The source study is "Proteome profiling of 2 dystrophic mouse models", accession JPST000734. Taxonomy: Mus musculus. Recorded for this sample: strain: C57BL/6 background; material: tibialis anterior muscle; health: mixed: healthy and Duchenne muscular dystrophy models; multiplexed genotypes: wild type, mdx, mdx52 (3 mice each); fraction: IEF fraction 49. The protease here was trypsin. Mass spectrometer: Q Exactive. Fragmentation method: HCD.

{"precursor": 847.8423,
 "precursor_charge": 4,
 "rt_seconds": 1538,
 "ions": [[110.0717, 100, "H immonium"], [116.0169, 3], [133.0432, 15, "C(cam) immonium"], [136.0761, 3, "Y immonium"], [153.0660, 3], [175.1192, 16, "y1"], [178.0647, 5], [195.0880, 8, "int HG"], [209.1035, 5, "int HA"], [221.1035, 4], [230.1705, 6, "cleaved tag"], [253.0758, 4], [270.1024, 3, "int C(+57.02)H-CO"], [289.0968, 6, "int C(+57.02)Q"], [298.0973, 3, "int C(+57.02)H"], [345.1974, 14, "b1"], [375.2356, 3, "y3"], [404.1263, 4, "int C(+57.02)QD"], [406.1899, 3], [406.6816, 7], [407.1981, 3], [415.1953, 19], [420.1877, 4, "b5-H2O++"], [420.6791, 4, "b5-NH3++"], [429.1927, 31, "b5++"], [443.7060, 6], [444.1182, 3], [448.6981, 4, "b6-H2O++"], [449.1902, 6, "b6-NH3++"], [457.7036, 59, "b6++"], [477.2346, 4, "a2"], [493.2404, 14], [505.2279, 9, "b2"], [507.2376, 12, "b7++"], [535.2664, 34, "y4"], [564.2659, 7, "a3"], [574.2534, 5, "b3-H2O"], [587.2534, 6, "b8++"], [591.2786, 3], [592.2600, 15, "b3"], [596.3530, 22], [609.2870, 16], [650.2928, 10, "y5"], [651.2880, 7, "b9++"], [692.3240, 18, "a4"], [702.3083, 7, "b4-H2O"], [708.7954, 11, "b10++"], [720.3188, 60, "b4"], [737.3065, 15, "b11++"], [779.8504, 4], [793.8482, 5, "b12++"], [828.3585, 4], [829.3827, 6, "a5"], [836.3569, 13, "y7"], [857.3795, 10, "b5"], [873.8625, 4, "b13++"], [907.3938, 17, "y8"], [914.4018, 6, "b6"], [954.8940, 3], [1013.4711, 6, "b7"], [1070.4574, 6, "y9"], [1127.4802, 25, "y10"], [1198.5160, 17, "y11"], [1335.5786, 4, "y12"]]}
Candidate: (+229.16)-DC(+57.02)SQHGVC(+57.02)QDGLC(+57.02)M(+15.99)C(+57.02)HAGYAGEDC(+57.02)SIR (prob. 99%)
Error: -1.6 ppm
Backbone bonds with an ion: 23 of 26
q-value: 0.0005
Observed mass: 3387.340 Da
Stretches of unproven order: M14-C15, G21-E22, S25-I26